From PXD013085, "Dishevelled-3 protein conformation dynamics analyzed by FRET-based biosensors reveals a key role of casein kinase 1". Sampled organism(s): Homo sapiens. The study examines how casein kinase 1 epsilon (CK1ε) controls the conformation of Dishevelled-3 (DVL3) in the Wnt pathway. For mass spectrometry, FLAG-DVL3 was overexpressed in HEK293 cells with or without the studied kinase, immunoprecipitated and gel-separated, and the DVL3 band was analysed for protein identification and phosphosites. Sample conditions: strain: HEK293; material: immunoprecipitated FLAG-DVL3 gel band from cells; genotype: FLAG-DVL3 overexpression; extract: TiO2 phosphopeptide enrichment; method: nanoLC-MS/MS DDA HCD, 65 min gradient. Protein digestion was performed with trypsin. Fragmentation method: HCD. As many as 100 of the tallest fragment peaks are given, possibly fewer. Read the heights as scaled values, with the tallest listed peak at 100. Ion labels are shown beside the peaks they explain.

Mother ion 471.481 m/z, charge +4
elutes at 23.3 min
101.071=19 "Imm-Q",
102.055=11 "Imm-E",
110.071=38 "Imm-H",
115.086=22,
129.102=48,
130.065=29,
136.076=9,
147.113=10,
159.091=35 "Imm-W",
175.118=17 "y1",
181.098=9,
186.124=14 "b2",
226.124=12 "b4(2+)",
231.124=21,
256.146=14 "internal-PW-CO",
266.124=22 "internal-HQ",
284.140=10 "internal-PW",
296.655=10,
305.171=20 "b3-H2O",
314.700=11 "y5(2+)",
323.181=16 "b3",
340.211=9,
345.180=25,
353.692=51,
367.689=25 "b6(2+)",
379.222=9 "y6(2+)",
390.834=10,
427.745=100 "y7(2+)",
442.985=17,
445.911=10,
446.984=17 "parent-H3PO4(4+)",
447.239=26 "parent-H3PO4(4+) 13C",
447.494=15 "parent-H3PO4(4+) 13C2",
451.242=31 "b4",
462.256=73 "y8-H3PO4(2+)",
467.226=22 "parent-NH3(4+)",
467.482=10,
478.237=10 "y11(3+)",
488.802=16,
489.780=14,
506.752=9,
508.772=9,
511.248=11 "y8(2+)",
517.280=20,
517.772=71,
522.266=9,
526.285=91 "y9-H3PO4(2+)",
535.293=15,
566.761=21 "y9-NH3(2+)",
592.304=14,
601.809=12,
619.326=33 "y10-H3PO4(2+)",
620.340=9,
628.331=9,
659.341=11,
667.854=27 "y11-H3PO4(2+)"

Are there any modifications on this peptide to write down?
Yes. Present: phosphorylation on S8.

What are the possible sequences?
GKHQPWQS(ph)PERPLSR (prob. 0.99)

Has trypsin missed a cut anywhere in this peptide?
1 missed, following K2.